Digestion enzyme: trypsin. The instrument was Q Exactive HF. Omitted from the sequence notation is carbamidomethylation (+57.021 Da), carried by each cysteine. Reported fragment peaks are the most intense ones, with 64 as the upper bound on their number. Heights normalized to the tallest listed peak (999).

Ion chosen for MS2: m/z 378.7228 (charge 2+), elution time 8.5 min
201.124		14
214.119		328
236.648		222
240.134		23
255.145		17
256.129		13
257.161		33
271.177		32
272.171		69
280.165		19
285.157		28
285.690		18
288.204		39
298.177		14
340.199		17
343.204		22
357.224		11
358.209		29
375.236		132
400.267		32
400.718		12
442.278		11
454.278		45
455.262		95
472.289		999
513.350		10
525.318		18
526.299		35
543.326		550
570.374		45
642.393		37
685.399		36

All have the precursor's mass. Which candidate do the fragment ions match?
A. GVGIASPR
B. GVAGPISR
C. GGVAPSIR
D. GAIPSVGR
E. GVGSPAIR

Answer: C

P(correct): 0.99
Peak annotations: 472.289 [y4], 543.326 [y5], 214.119 [b3], 236.648 [y4++], 375.236 [y3], 455.262 [y4-NH3], 454.278 [y4-H2O], 288.204 [y2], 642.393 [y6], 526.299 [y5-NH3], 257.161 [a4], 271.177 [y2-NH3], 358.209 [y3-NH3], 285.157 [b4], 280.165 [int(PSI-H2O)], 525.318 [y5-H2O], 201.124 [int(SI)], 298.177 [int(PSI)], 256.129 [int(APS)], 357.224 [y3-H2O]